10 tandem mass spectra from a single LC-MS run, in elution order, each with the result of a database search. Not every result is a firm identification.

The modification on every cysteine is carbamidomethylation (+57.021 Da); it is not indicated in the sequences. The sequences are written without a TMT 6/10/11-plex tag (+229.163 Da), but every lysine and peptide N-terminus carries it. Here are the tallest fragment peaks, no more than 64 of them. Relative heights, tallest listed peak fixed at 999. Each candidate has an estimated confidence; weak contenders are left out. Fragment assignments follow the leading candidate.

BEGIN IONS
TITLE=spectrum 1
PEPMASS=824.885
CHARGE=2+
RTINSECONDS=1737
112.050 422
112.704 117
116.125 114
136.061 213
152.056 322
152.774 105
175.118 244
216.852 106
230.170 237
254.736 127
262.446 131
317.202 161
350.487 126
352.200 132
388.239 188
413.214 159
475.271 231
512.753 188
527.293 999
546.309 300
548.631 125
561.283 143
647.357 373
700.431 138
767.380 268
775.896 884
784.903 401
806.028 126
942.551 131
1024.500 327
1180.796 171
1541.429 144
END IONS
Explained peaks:
ion	m/z
y1+	175.118
y5+	527.293
b1+	317.202
b2+	388.239
b3+	475.271
b4+	546.309
b5+	647.357
y4-NH3+	413.214
y9-H3PO4+	767.380
b10-H3PO4+	1024.500
b10-H3PO4++	512.753
b11-H3PO4++	561.283
p-H3PO4++	775.896
cleaved tag	230.170
Top candidate: SASATHGGGS[+79.9663]PPGTR
Confidence: high
Also possible: n/a
Modifications: phosphorylation on S10; Bonds covered: 7 of 14; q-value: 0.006; Observed mass: 1647.755 Da

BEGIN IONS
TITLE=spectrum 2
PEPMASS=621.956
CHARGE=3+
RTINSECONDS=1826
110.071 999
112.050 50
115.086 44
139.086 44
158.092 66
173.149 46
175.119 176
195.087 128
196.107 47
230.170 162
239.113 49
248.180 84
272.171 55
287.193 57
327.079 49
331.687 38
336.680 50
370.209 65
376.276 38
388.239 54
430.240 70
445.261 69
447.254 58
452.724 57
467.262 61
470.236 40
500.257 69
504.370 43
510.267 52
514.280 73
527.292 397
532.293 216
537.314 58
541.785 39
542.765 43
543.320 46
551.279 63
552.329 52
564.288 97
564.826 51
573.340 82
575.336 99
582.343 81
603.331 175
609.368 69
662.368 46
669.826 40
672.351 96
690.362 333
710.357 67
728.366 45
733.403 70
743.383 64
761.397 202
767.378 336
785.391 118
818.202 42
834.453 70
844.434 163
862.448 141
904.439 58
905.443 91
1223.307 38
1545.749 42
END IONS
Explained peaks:
ion	m/z
y1+	175.119
y4+	430.240
y5+	527.292
b1+	287.193
b2+	388.239
b3+	445.261
b4+	532.293
b5+	603.331
b6+	690.362
b7+	761.397
b8+	862.448
b9++	500.257
y1-NH3+	158.092
y5-NH3+	510.267
y8-H3PO4+	710.357
y9-H3PO4+	767.378
y10-H3PO4+	904.439
y10-H3PO4++	452.724
b4-H2O+	514.280
b6-H2O+	672.351
b7-H2O+	743.383
b8-H2O+	844.434
a5+	575.336
a6+	662.368
a7+	733.403
a8+	834.453
int. HG	195.087
int. TH	239.113
imm(H)	110.071
cleaved tag	230.170
Top candidate: GTGSASATHGGGS[+79.9663]PPGTR
Confidence: high
Also possible: n/a
Modifications: phosphorylation on S13; Bonds covered: 12 of 17; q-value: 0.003; Observed mass: 1862.846 Da

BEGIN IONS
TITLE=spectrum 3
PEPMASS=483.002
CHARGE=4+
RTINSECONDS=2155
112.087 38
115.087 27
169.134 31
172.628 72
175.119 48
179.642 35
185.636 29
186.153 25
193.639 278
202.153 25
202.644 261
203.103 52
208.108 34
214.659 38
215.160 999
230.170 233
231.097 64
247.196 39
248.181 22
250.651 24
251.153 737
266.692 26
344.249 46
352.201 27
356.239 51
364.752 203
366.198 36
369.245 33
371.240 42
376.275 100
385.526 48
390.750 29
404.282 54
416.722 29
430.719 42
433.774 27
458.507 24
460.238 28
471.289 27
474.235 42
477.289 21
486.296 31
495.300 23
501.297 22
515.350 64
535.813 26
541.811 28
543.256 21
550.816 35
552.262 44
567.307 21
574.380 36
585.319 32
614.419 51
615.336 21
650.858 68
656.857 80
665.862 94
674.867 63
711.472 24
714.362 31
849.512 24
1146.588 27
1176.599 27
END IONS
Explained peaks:
ion	m/z
y1+	376.275
y2++	266.692
y4++	364.752
y7++	495.300
b1++	193.639
b2+	501.297
b2++	251.153
y2-NH3+	515.350
y3-NH3+	614.419
y4-NH3+	711.472
y4-NH3++	356.239
y7-H2O++	486.296
y8-H2O++	550.816
y9-H2O++	615.336
y10-H3PO4++	665.862
b8-H3PO4++	552.262
p-H3PO4++++	458.507
imm(R-NH3)	112.087
cleaved tag	230.170
Top candidate: RN[+0.9840]T[+79.9663]EESSSPVRK
Confidence: low
Also possible: RNTEESSS[+79.9663]PVRK via the M+1 peak (very low); RNTEESS[+79.9663]SPVRK via the M+1 peak (very low); RNTEES[+79.9663]SSPVRK via the M+1 peak (very low)
Observed mass: 1927.979 Da

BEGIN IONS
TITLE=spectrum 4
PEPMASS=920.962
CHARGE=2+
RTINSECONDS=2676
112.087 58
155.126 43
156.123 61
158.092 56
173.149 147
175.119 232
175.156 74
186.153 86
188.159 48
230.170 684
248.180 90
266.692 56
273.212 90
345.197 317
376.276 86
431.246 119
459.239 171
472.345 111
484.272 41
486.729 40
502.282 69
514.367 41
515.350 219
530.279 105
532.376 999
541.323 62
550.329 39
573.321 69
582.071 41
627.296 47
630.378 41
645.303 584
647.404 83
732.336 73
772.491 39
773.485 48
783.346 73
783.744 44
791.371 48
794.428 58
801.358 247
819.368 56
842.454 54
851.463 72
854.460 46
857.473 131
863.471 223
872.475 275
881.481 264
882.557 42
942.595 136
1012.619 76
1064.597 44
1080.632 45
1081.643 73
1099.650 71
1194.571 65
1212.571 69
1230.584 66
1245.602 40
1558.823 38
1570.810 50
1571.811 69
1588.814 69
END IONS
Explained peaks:
ion	m/z
y1+	175.119
y2+	532.376
y3+	647.404
y6+	942.595
b1+	345.197
b2+	459.239
b3+	530.279
b4+	645.303
b5+	732.336
y1-NH3+	158.092
y2-H2O+	514.367
y2-NH3+	515.350
y3-NH3+	630.378
b4-H2O+	627.296
b6-H3PO4+	801.358
a2+	431.246
a3+	502.282
imm(R-NH3)	112.087
cleaved tag	230.170
Top candidate: DNADSS[+79.9663]PVVDKR
Confidence: high
Also possible: n/a
Modifications: phosphorylation on S6; Bonds covered: 9 of 11; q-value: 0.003; Observed mass: 1839.909 Da

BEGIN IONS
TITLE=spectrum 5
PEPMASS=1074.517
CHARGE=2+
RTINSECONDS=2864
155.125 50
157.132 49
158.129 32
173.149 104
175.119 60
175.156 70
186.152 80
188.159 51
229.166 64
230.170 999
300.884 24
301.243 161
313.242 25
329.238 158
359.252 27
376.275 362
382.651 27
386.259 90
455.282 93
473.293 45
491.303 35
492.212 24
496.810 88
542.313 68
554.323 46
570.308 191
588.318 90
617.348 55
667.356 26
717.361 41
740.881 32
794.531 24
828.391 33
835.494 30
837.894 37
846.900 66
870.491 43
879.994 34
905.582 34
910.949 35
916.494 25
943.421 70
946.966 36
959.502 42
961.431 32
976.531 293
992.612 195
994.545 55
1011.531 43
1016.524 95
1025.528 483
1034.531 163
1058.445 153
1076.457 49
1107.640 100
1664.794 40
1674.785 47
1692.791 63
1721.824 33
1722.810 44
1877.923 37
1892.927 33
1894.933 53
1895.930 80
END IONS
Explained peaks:
ion	m/z
y1+	376.275
y2+	491.303
y4+	905.582
y5+	992.612
y6+	1107.640
y6++	554.323
y9++	740.881
b1+	329.238
b2+	386.259
y1-NH3+	359.252
y2-H2O+	473.293
y8-H2O++	667.356
y11-H3PO4+	1664.794
y12-H3PO4+	1721.824
b3-H3PO4+	455.282
b4-H3PO4+	570.308
b6-H3PO4+	828.391
b7-H3PO4+	943.421
b8-H3PO4+	1058.445
b12-H3PO4+	1674.785
b12-H3PO4++	837.894
a1+	301.243
p-H3PO4++	1025.528
int. DSGK	617.348
cleaved tag	230.170
Top candidate: VGS[+79.9663]DEEDDSGKDK
Confidence: high
Also possible: n/a
Modifications: phosphorylation on S3; Bonds covered: 8 of 12; Observed mass: 2147.019 Da

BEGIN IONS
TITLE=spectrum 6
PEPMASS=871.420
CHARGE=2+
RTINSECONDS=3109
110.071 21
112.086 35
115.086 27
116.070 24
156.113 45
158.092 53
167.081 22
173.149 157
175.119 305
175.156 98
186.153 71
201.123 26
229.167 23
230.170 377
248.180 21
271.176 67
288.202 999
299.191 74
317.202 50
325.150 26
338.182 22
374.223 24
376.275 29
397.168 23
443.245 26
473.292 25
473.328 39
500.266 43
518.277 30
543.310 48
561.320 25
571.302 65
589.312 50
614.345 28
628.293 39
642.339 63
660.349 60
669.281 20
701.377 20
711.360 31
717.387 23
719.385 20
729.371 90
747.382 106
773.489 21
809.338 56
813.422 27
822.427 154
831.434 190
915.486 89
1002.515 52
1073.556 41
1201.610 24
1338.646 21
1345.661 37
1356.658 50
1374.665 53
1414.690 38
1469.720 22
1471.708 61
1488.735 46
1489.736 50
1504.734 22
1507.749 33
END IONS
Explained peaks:
ion	m/z
y1+	175.119
y2+	288.202
y7+	717.387
y9+	915.486
y10+	1002.515
y11+	1073.556
y13+	1201.610
b1+	317.202
b2+	374.223
b5+	669.281
y1-NH3+	158.092
y2-NH3+	271.176
b3-H3PO4+	443.245
b4-H3PO4+	500.266
b5-H3PO4+	571.302
b6-H3PO4+	642.339
b7-H3PO4+	729.371
b7-H2O+	809.338
b14-H3PO4+	1356.658
p-H3PO4++	822.427
imm(R-NH3)	112.086
cleaved tag	230.170
Top candidate: SGS[+79.9663]GAASPTGSAVDIR
Confidence: medium
Also possible: S[+79.9663]GSGAASPTGSAVDIR (very low)
Observed mass: 1740.825 Da

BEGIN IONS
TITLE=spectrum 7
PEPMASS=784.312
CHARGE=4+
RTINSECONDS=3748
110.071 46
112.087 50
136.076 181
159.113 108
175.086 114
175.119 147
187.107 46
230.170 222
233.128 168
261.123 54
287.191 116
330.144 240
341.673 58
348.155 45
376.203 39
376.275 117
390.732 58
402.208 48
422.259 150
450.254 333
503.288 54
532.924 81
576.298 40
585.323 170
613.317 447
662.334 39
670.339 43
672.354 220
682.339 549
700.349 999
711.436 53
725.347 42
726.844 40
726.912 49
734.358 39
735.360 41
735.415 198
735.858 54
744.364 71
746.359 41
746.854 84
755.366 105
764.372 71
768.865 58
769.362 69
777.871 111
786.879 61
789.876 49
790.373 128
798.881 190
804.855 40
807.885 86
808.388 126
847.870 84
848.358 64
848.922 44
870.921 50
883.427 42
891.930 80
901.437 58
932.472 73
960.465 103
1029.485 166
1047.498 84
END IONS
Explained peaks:
ion	m/z
y1+	175.119
b1+	287.191
b2+	450.254
b3+	613.317
b4+	700.349
b6+	960.465
b7+	1047.498
y4-H3PO4+	402.208
b4-H2O+	682.339
b7-H2O+	1029.485
a2+	422.259
a3+	585.323
a4+	672.354
a6+	932.472
int. SV-CO	159.113
int. SV	187.107
int. PY-CO	233.128
int. PY	261.123
int. YSP-H2O	330.144
int. YSP	348.155
imm(R-NH3)	112.087
imm(Y)	136.076
cleaved tag	230.170
Top candidate: GYYSPYSVS[+79.9663]GS[+79.9663]GS[+79.9663]TAGSRTGSRTGS[+79.9663]R
Confidence: very low
Also possible: GYYSPYSVS[+79.9663]GS[+79.9663]GS[+79.9663]TAGSRTGSRT[+79.9663]GSR (very low); GYYSPYSVS[+79.9663]GS[+79.9663]GS[+79.9663]TAGSRTGS[+79.9663]RTGSR (very low); GYYSPYSVS[+79.9663]GS[+79.9663]GS[+79.9663]TAGSRT[+79.9663]GSRTGSR (very low)
Observed mass: 3133.219 Da

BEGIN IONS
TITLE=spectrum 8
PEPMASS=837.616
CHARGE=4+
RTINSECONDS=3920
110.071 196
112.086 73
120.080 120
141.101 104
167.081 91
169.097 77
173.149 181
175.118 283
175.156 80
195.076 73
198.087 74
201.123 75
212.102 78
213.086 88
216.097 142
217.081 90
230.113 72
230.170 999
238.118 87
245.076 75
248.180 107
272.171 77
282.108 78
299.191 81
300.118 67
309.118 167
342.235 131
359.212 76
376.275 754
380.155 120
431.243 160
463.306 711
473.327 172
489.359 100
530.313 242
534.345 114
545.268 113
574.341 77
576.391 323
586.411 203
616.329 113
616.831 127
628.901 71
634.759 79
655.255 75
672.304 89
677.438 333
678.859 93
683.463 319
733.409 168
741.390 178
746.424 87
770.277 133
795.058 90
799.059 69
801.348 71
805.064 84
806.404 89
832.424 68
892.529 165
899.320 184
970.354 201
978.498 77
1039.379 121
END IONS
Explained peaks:
ion	m/z
y1+	376.275
y2+	489.359
y3+	586.411
y4+	683.463
y4++	342.235
y7++	628.901
b2+	431.243
b3+	530.313
int. ESK	574.341
cleaved tag	230.170
Top candidate: NSVQS[+79.9663]GES[+79.9663]DS[+79.9663]DEEEESKEPPIK
Confidence: low
Also possible: NSVQS[+79.9663]GESDS[+79.9663]DEEEES[+79.9663]KEPPIK (very low); NSVQS[+79.9663]GES[+79.9663]DSDEEEES[+79.9663]KEPPIK (very low)
Observed mass: 3346.435 Da

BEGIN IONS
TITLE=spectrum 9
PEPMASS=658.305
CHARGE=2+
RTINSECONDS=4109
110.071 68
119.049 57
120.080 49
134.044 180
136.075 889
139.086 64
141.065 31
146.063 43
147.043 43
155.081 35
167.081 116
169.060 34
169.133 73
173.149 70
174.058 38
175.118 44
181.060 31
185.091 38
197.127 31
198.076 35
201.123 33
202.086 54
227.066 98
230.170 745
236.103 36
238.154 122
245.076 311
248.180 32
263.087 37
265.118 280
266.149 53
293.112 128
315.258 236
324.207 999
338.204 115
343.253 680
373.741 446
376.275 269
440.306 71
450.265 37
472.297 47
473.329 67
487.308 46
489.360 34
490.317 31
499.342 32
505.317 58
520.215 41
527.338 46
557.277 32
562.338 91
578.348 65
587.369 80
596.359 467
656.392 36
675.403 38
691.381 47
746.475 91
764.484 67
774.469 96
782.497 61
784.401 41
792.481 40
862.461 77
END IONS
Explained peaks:
ion	m/z
y1+	134.044
y2+	263.087
b1+	343.253
b2+	440.306
b3+	527.338
y2-H2O+	245.076
b4-H3PO4+	596.359
b6-H3PO4+	792.481
a1+	315.258
a3+	499.342
imm(Y)	136.075
cleaved tag	230.170
Top candidate: LPSS[+79.9663]PVYED
Confidence: fairly high
Also possible: n/a
Modifications: phosphorylation on S4; Bonds covered: 5 of 8; Observed mass: 1314.595 Da

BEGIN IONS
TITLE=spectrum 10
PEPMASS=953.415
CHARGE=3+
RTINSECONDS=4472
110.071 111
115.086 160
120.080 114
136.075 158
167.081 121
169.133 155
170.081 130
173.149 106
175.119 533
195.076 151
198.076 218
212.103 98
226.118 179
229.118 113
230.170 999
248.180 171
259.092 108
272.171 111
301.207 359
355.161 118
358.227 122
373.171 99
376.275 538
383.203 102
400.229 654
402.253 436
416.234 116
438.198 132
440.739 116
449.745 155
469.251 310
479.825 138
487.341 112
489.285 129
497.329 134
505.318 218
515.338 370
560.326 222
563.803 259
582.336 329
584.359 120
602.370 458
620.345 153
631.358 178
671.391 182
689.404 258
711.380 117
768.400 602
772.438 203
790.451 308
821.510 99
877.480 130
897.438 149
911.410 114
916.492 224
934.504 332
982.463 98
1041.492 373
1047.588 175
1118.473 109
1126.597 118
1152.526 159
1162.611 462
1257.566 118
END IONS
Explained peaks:
ion	m/z
y1+	175.119
y3+	400.229
b1+	301.207
b2+	402.253
b3+	515.338
b4+	602.370
b5+	689.404
b6+	790.451
b7+	877.480
b8+	934.504
b9+	1047.588
b10+	1162.611
y3-NH3+	383.203
y4-H3PO4+	469.251
y5-H3PO4+	582.336
y6-H3PO4+	711.380
y7-H3PO4+	768.400
y8-H3PO4+	897.438
y10-H3PO4+	1041.492
b3-H2O+	497.329
b4-H2O+	584.359
b5-H2O+	671.391
b6-H2O+	772.438
b8-H2O+	916.492
a3+	487.341
int. PQ	226.118
int. LD	229.118
int. SGLD	373.171
cleaved tag	230.170
Top candidate: ATLSSTSGLDLM[+15.9949]S[+79.9663]ESGEGEIS[+79.9663]PQR via the M+1 peak
Confidence: fairly high
Also possible: n/a
Modifications: oxidation on M12, phosphorylation on S13 and phosphorylation on S21; Bonds covered: 12 of 23; Observed mass: 2857.223 Da (M+1 peak)

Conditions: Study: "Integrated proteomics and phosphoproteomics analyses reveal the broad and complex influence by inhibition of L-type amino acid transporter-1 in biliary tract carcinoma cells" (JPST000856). Organism of origin: Homo sapiens. Sample details: strain: HuCCT1; material: biliary tract cancer cells; extract: IMAC phosphopeptide enrichment. Proteolysis: trypsin. Acquired on Q Exactive.